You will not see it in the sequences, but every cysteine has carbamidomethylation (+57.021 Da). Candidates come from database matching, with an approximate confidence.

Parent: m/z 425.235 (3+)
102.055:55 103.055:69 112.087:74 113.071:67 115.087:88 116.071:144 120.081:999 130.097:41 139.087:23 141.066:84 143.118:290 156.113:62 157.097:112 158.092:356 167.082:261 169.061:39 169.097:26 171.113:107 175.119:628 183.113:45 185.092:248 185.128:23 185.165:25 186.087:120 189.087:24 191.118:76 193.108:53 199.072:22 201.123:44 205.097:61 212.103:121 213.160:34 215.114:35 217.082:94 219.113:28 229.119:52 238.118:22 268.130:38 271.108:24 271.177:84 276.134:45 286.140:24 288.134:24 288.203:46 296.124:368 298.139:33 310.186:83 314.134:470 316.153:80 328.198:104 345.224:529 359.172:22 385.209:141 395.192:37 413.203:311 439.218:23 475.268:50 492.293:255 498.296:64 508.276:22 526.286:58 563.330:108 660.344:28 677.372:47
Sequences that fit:
1) PSEVLANAFGLR | confident, 99%
Mods: none
Calculated mass: 1272.6826 Da
Share of listed intensity explained: 83%
Labelled peaks: Imm-E (102.055); Imm-R-NH3 (112.087); Imm-F (120.081); int. GL-CO (143.118); a2 (157.097); y1-NH3 (158.092); b2-H2O (167.082); int. GL (171.113); y1 (175.119); b2 (185.092); int. LA (185.128); int. VL-CO (185.165); int. AN (186.087); int. SE-CO (189.087); int. AF-CO (191.118); int. SE-H2O (199.072); int. EV-CO (201.123); int. FG (205.097); int. VL (213.160); int. SE (217.082); int. AF (219.113); int. EV (229.119); y2-NH3 (271.177); int. AFG (276.134); a3 (286.140); y2 (288.203); b3-H2O (296.124); b3 (314.134); y3-NH3 (328.198); y3 (345.224); a4 (385.209); b4-H2O (395.192); b4 (413.203); y4-NH3 (475.268); y4 (492.293); b5-H2O (508.276); b5 (526.286); y5 (563.330); y6-NH3 (660.344); y6 (677.372)

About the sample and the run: Digested with trypsin. Peptide fragmentation: HCD.